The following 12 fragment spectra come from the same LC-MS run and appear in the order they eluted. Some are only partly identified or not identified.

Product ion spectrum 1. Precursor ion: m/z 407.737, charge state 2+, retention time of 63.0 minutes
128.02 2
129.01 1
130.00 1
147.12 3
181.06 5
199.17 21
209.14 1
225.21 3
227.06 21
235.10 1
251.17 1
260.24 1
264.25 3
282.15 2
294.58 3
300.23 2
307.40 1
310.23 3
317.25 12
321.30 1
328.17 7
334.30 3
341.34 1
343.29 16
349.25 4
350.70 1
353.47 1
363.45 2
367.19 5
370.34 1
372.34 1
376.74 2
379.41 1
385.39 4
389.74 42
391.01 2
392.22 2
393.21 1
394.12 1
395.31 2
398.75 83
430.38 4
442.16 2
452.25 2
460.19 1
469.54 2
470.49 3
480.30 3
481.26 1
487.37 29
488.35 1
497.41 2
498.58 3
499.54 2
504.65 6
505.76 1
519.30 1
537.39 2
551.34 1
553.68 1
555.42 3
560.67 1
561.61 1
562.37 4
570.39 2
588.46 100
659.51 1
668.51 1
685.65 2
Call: [Delta:H(2)C(2)]-EATGLGLK
Assignment confidence: very likely
Explained peaks: 147.12 (y1+ +K), 317.25 (y3+ +GL), 430.38 (y4+ +L), 487.37 (y5+ +G), 588.46 (y6+ +T), 227.06 (b2+ +[Delta:H(2)C(2)]-EA), 328.17 (b3+ +T), 555.42 (b6+ +GLG), 310.23 (b3-H2O+), 367.19 (b4-H2O+), 480.30 (b5-H2O+), 537.39 (b6-H2O+), 128.02 (a1+), 199.17 (a2+), 398.75 (parent-H2O++), 488.35 (y5+ M+1)

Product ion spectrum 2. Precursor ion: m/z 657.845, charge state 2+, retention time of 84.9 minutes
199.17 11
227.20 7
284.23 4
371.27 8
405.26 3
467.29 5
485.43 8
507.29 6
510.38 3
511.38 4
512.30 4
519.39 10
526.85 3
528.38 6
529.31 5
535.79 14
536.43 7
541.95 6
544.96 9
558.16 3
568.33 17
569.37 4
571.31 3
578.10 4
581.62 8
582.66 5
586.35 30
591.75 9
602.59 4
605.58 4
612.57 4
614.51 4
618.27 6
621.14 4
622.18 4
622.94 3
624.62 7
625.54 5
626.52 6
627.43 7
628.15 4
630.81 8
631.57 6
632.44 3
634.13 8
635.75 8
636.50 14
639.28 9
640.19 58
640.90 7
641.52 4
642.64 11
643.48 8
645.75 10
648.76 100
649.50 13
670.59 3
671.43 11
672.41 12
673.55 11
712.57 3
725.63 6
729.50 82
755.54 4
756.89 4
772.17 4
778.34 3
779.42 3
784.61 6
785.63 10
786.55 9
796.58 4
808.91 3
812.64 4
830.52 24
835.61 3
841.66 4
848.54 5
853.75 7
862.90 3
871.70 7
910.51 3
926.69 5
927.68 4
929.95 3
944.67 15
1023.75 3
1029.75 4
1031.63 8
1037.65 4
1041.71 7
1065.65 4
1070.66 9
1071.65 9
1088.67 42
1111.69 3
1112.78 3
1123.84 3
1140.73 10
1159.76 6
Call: [Delta:H(2)C(2)]-SLGSNTPINMVR
Assignment confidence: likely
Explained peaks: 405.26 (y3+ +MVR), 519.39 (y4+ +N), 632.44 (y5+ +I), 729.50 (y6+ +P), 830.52 (y7+ +T), 944.67 (y8+ +N), 1031.63 (y9+ +S), 1088.67 (y10+ +G), 544.96 (y10++), 227.20 (b2+ +[Delta:H(2)C(2)]-SL), 284.23 (b3+ +G), 371.27 (b4+ +S), 485.43 (b5+ +N), 586.35 (b6+ +T), 796.58 (b8+ +PI), 910.51 (b9+ +N), 1041.71 (b10+ +M), 1140.73 (b11+ +V), 812.64 (y7-H2O+), 1070.66 (y10-H2O+), 1071.65 (y10-NH3+), 467.29 (b5-H2O+), 568.33 (b6-H2O+), 779.42 (b8-NH3+), 199.17 (a2+), 648.76 (parent-H2O++)

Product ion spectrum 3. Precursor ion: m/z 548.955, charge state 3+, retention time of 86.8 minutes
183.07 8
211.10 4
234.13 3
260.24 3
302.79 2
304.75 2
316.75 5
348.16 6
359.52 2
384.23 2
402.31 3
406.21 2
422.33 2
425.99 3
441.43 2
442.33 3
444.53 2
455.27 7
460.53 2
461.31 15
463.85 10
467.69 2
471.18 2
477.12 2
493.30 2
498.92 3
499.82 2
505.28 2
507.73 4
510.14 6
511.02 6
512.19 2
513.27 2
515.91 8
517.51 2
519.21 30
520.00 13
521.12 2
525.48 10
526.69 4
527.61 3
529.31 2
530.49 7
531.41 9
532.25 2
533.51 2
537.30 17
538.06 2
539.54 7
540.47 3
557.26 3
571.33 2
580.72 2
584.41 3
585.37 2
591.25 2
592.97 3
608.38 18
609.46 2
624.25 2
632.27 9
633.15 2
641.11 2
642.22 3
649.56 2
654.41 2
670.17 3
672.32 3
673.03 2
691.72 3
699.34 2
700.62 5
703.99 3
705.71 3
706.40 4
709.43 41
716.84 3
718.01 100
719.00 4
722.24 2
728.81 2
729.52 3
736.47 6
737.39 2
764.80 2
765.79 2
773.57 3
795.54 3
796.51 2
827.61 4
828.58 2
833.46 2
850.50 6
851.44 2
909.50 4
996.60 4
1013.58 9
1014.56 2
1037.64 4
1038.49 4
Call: [Delta:H(2)C(2)]-ALGNHIYNQFINSK
Assignment confidence: very likely
Explained peaks: 234.13 (y2+ +SK), 348.16 (y3+ +N), 461.31 (y4+ +I), 608.38 (y5+ +F), 736.47 (y6+ +Q), 850.50 (y7+ +N), 1013.58 (y8+ +Y), 718.01 (y12++), 211.10 (b2+ +[Delta:H(2)C(2)]-AL), 795.54 (b7+), 909.50 (b8+ +N), 455.27 (b8++), 1037.64 (b9+ +Q), 706.40 (b12++ +FIN), 519.21 (b5+ or b9++), 632.27 (y10++ or b6+), 609.46 (y5+ M+1), 737.39 (y6+ M+1), 796.51 (b7+ M+1), 851.44 (y7+ M+1), 1014.56 (y8+ M+1)

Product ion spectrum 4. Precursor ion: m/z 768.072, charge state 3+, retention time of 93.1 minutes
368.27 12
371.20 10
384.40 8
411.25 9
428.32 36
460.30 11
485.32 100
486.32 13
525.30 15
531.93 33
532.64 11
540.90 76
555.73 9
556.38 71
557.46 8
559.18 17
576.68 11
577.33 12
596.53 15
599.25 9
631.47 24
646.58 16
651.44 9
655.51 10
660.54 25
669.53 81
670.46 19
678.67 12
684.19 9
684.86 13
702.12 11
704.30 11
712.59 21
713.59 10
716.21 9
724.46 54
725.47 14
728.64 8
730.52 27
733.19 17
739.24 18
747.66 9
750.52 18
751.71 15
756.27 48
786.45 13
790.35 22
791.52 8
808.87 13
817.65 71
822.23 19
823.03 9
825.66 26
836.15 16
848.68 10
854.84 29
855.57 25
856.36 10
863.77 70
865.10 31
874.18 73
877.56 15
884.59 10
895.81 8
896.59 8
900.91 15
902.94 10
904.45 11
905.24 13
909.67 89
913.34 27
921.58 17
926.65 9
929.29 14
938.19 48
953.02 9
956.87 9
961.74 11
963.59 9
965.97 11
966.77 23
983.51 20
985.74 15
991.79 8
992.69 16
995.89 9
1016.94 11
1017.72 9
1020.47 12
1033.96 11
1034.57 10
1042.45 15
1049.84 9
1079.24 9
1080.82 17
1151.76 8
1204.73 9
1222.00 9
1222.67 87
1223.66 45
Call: [Delta:H(2)C(2)]-YGSGSVFMKPAAPGTGVIAGGPVR
Assignment confidence: very likely
Explained peaks: 428.32 (y4+), 485.32 (y5+ +G), 556.38 (y6+ +A), 669.53 (y7+ +I), 825.66 (y9+ +GV), 926.65 (y10+ +T), 1151.76 (y13+ +APG), 863.77 (y18++), 913.34 (y19++ +V), 956.87 (y20++ +S), 577.33 (b6+), 983.51 (b9+ +FMK), 817.65 (b17++), 874.18 (b18++ +I), 909.67 (b19++ +A), 938.19 (b20++ +G), 966.77 (b21++ +G), 750.52 (y8-H2O+), 460.30 (b5-H2O+), 865.10 (b18-H2O++), 540.90 (y12++ or b10++), 660.54 (b13++ or y15++), 724.46 (y16++ or b7+), 1222.67 (b12+ or y14+), 486.32 (y5+ M+1), 557.46 (y6+ M+1), 670.46 (y7+ M+1)

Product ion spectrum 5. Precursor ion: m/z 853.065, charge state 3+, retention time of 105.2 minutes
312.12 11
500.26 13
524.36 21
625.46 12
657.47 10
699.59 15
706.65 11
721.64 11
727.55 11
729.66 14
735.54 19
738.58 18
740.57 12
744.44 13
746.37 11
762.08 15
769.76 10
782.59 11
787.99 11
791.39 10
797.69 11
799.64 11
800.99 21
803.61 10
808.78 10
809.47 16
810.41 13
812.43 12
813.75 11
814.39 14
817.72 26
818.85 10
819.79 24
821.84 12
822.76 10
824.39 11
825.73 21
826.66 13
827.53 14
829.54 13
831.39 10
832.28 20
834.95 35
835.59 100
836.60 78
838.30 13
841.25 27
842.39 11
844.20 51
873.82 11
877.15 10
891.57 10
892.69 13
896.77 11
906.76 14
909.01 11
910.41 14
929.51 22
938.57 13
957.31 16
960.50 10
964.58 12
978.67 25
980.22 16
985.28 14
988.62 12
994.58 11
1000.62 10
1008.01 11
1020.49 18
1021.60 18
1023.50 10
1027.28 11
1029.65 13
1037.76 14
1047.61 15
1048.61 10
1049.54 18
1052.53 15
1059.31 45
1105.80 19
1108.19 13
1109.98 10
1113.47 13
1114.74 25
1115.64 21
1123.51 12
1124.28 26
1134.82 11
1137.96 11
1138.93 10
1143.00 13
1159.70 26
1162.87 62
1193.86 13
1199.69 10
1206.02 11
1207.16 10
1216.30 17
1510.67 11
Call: [Delta:H(2)C(2)]-VWEASGHLNNFNDPMIDNKDSK
Assignment confidence: likely
Explained peaks: 706.65 (y6+), 819.79 (y7+ +I), 1047.61 (y9+ +PM), 769.76 (y13++), 980.22 (y17++), 1059.31 (y19++ +AS), 906.76 (b8+), 1134.82 (b10+ +NN), 1162.87 (y10+ or b20++), 1048.61 (y9+ M+1)

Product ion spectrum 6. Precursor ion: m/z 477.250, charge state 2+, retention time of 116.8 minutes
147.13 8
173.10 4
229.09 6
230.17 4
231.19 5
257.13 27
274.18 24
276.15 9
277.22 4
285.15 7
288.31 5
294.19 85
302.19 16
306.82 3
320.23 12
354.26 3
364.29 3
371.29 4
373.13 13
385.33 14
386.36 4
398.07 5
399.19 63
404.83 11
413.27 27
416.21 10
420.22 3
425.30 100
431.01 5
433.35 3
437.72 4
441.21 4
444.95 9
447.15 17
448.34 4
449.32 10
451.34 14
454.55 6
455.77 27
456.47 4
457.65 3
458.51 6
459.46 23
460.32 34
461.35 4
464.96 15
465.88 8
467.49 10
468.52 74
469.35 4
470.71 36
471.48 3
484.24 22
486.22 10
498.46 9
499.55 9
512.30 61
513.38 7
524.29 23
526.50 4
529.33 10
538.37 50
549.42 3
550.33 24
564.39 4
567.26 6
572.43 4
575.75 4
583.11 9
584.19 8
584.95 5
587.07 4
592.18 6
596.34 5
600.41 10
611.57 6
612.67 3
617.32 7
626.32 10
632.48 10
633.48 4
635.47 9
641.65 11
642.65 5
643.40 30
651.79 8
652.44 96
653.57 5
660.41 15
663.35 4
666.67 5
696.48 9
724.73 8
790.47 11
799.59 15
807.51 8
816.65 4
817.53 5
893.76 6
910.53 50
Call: [Delta:H(2)C(2)]-QFNLMFK
Assignment confidence: likely
Explained peaks: 147.13 (y1+ +K), 294.19 (y2+ +F), 425.30 (y3+ +M), 538.37 (y4+ +L), 652.44 (y5+ +N), 799.59 (y6+ +F), 302.19 (b2+ +[Delta:H(2)C(2)]-QF), 416.21 (b3+ +N), 529.33 (b4+ +L), 660.41 (b5+ +M), 807.51 (b6+ +F), 276.15 (y2-H2O+), 285.15 (b2-NH3+), 399.19 (b3-NH3+), 512.30 (b4-NH3+), 643.40 (b5-NH3+), 790.47 (b6-NH3+), 274.18 (a2+), 468.52 (parent-H2O++), 513.38 (b4-NH3+ M+1), 653.57 (y5+ M+1)

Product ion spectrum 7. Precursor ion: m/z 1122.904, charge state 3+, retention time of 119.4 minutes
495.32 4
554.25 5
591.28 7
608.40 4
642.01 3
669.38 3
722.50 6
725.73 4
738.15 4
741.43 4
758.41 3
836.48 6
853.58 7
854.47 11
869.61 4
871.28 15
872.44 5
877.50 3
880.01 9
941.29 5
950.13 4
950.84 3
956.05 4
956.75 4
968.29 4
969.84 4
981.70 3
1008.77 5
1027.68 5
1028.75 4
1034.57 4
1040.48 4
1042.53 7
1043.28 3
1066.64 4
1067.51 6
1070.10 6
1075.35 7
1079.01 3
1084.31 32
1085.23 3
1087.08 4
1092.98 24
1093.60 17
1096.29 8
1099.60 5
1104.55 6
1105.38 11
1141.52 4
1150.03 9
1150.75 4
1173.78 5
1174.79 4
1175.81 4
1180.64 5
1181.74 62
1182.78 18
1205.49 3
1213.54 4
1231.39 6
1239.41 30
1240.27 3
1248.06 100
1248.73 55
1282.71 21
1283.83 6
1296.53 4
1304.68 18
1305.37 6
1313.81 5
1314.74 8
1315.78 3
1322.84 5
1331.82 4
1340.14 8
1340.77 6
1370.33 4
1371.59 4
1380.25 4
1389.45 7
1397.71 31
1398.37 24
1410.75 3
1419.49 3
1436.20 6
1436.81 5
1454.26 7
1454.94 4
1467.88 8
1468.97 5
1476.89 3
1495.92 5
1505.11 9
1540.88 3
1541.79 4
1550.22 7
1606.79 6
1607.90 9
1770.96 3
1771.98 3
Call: DDQTIDAIPVR[Label:13C(6)15N(4)]NEMYQGQTPQSFNINLLK[Label:13C(6)15N(2)]
Assignment confidence: very likely
Explained peaks: 495.32 (y4+), 608.40 (y5+ +I), 722.50 (y6+ +N), 869.61 (y7+ +F), 1181.74 (y10+ +PQS), 1282.71 (y11+ +T), 1410.75 (y12+ +Q), 1467.88 (y13+ +G), 880.01 (y15++ +YQ), 1150.03 (y19++), 1248.06 (y21++ +PV), 1304.68 (y22++ +I), 1397.71 (y24++ +DA), 1454.26 (y25++ +I), 1505.11 (y26++ +T), 1093.60 (b19++), 1380.25 (b24++), 1436.81 (b25++ +I), 1066.64 (y9-H2O+), 871.28 (y15-H2O++), 1239.41 (y21-H2O++), 854.47 (b8-H2O+), 1084.31 (y9+ or b19-H2O++), 1182.78 (y10+ M+1), 1283.83 (y11+ M+1), 1468.97 (y13+ M+1)

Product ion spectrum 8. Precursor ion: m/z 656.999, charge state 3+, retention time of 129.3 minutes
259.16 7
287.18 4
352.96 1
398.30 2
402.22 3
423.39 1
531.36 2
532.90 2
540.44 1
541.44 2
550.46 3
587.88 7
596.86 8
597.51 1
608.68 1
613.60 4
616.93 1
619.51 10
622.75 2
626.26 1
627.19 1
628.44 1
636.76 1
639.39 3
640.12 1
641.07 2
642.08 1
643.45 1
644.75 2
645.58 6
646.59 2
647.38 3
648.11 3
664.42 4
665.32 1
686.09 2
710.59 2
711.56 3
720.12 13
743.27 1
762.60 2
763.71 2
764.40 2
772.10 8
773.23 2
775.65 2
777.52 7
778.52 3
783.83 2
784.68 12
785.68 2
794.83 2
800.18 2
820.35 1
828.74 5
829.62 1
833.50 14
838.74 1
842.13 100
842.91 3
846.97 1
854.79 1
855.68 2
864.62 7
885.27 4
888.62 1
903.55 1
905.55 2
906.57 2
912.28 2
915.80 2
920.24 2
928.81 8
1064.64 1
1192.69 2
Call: [Delta:H(2)C(2)]-LFDEFRETQINFQQK
Assignment confidence: likely
Explained peaks: 550.46 (y4+), 664.42 (y5+ +N), 777.52 (y6+ +I), 905.55 (y7+ +Q), 720.12 (y11++), 784.68 (y12++ +E), 842.13 (y13++ +D), 287.18 (b2+ +[Delta:H(2)C(2)]-LF), 402.22 (b3+ +D), 596.86 (b9++), 710.59 (b11++ +IN), 647.38 (y5-NH3+), 587.88 (b9-H2O++), 259.16 (a2+), 665.32 (y5+ M+1), 778.52 (y6+ M+1)

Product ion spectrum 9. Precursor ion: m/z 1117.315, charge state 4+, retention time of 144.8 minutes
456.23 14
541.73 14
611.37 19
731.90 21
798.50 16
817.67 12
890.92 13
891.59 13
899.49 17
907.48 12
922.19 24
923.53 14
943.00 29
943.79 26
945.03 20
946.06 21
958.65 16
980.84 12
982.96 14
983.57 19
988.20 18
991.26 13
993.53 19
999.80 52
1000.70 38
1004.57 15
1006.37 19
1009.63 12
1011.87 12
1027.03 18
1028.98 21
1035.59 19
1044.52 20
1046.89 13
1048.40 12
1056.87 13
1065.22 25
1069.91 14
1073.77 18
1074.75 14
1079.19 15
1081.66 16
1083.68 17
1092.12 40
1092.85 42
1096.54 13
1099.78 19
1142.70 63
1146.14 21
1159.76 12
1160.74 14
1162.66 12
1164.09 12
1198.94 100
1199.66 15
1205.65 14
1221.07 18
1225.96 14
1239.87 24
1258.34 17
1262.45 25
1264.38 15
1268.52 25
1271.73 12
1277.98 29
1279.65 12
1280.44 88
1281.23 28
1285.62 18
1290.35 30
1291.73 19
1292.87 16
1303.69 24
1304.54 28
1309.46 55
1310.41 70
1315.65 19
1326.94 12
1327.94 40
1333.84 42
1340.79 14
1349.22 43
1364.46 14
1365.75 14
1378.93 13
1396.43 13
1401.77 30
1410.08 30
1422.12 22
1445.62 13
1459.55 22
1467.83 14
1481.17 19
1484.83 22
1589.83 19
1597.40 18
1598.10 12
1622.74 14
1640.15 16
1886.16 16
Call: QIDIAGPGFINFYLDNQYLTAIIPEAIEKGDQFGHVNESK via the M+1 peak
Assignment confidence: toss-up
Could also be: QIDIAGPGFINFYLDNQYLTAIIPEAIEKGDQFGHVN[Deamidated]ESK - long shot
Explained peaks, assuming the first: 943.00 (y17++), 999.80 (y18++ +I), 1198.94 (y22++), 1280.44 (y23++ +Y), 1886.16 (y33++), 1290.35 (y34+++ +P), 1309.46 (y35+++ +G), 899.49 (b9+)

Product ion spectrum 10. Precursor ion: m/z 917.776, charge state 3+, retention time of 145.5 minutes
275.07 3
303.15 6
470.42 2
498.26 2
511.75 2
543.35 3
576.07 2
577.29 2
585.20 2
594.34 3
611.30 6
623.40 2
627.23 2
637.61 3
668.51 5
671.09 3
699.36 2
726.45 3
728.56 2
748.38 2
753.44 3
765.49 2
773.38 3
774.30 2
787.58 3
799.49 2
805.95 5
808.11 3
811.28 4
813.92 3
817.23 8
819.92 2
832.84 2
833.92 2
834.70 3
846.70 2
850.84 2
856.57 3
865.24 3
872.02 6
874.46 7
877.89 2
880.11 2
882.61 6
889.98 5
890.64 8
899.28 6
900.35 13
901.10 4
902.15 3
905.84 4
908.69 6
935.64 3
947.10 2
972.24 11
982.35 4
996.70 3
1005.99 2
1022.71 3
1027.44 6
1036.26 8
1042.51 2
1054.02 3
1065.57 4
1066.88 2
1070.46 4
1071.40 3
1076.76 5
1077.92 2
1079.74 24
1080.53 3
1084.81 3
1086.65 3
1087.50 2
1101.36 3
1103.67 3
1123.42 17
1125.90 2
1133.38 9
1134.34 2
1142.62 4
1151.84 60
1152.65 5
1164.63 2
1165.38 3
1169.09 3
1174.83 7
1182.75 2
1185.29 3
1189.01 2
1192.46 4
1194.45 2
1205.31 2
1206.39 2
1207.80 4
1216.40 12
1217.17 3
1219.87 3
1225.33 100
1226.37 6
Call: [Delta:H(2)C(2)]-EFFGSSQLSQFMDQANPLAELTHK
Assignment confidence: very likely
Explained peaks: 498.26 (y4+), 1022.71 (y9+), 972.24 (y17++), 1079.74 (y19++ +SQ), 1123.42 (y20++ +S), 1151.84 (y21++ +G), 1225.33 (y22++ +F), 817.23 (y22+++), 303.15 (b2+ +[Delta:H(2)C(2)]-EF), 594.34 (b5+ +FGS), 1216.40 (y22-H2O++ or y22-NH3++)

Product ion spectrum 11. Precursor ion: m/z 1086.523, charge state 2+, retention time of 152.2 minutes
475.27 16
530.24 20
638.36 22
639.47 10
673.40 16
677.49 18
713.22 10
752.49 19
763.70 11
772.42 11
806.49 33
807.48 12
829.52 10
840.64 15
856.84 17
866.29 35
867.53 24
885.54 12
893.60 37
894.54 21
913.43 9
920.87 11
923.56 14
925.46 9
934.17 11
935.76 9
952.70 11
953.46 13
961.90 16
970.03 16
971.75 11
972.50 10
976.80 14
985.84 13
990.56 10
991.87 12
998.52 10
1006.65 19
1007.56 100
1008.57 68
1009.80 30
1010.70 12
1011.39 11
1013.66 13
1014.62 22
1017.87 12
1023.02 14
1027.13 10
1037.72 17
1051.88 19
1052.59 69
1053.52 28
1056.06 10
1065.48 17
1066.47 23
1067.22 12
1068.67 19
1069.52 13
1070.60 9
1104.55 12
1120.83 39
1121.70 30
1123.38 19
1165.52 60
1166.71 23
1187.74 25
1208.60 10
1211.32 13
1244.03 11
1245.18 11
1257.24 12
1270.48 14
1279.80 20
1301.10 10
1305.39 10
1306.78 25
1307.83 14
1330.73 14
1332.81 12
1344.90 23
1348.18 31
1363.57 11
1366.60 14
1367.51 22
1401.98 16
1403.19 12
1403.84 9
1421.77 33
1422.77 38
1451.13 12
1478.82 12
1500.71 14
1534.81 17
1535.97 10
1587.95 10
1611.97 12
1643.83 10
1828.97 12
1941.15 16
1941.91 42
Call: [Delta:H(2)C(2)]-VSFDYIDWINSEFGQIGR
Assignment confidence: very likely
Explained peaks: 530.24 (y5+), 677.49 (y6+ +F), 806.49 (y7+ +E), 893.60 (y8+ +S), 1007.56 (y9+ +N), 1120.83 (y10+ +I), 1306.78 (y11+ +W), 1421.77 (y12+ +D), 1534.81 (y13+ +I), 475.27 (b4+), 638.36 (b5+ +Y), 866.29 (b7+ +ID), 1052.59 (b8+ +W), 1165.52 (b9+ +I), 1279.80 (b10+ +N), 1366.60 (b11+ +S), 1941.15 (b16+), 990.56 (y9-NH3+), 1478.82 (b12-NH3+), 639.47 (b5+ M+1), 807.48 (y7+ M+1), 894.54 (y8+ M+1), 1008.57 (y9+ M+1), 1053.52 (b8+ M+1), 1121.70 (y10+ M+1), 1166.71 (b9+ M+1), 1307.83 (y11+ M+1), 1535.97 (y13+ M+1)

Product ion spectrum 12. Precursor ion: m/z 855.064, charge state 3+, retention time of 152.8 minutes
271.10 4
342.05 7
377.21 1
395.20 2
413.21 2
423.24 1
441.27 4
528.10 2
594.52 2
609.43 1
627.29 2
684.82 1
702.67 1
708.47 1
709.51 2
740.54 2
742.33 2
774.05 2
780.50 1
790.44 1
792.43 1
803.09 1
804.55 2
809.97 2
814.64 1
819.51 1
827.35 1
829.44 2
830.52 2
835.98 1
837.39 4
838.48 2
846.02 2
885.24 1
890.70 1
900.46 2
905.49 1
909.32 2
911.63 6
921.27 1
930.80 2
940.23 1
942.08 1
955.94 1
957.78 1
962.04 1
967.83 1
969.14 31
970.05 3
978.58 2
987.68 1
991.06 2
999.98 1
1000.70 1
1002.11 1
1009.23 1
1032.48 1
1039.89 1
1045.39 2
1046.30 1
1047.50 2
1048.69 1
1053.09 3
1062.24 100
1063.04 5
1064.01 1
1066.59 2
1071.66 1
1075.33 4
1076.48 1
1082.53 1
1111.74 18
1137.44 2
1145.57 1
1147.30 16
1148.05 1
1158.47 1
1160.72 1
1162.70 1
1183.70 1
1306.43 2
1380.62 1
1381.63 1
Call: [Delta:H(2)C(2)]-EDAVWDLTQVFADFAEGDFHPK
Assignment confidence: very likely
Explained peaks: 900.46 (y8+), 804.55 (y14++), 911.63 (y16++ +LT), 969.14 (y17++ +D), 1062.24 (y18++ +W), 1111.74 (y19++ +V), 1147.30 (y20++ +A), 271.10 (b2+ +[Delta:H(2)C(2)]-ED), 342.05 (b3+ +A), 441.27 (b4+ +V), 627.29 (b5+ +W), 1053.09 (y18-H2O++), 837.39 (b7-H2O+), 1066.59 (b9-H2O+), 838.48 (b7-H2O+ M+1)

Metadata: The sample material stems from Staphylococcus aureus subsp. aureus str. Newman. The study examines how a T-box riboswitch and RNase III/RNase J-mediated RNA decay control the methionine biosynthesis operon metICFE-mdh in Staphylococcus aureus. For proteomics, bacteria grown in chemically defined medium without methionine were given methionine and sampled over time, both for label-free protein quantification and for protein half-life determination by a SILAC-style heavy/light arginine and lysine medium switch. Digestion was done with trypsin. Precursors were fragmented using CID. Fragment masses are of low resolution, good to about 0.5 m/z.